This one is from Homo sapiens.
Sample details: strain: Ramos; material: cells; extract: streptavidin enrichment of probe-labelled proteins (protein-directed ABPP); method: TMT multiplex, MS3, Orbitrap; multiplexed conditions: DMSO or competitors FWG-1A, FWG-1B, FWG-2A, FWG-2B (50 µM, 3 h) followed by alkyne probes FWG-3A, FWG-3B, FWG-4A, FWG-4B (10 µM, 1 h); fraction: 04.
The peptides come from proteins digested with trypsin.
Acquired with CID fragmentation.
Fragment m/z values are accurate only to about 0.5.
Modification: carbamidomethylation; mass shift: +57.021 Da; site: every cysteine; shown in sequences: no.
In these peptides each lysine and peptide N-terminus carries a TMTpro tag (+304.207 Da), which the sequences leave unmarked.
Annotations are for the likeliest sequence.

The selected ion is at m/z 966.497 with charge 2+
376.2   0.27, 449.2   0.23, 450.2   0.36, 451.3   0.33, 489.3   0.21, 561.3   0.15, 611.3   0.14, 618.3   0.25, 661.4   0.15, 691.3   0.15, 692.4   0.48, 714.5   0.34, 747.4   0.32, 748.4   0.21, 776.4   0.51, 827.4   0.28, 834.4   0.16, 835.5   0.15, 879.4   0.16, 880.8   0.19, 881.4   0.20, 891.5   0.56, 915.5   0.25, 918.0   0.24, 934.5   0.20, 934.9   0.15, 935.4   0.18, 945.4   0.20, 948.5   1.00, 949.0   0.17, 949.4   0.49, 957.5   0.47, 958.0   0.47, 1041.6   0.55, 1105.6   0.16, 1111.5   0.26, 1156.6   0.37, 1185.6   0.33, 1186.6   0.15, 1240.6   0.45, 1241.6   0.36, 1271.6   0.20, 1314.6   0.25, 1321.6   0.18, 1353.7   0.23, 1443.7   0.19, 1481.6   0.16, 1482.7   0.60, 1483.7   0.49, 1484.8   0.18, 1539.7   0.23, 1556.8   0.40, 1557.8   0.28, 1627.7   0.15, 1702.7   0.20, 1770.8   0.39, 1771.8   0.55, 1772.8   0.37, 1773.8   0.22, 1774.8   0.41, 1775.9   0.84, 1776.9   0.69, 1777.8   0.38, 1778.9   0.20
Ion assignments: 611.3 [y(2) +CK] | 827.4 [y(4) +SE] | 1041.6 [y(6) +TL] | 1156.6 [y(7) +D] | 1271.6 [y(8) +D] | 661.4 [b(3) +NLE] | 776.4 [b(4) +D] | 891.5 [b(5) +D] | 1105.6 [b(7) +TL] | 1321.6 [b(9) +SE] | 1481.6 [b(10) +C] | 958.0 [p-H2O^2+]
Match: NLEDDTLSECK - 0.99
Modifications: only the fixed ones | Formula: C68[13C]14H136N16[15N]4O30S | Backbone bonds with an ion: 6 of 10 | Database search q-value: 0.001 | Protein: Zinc finger protein 638 (ZNF638, Q14966) | Residues: 643-653 | Precursor neutral mass: 1930.979 Da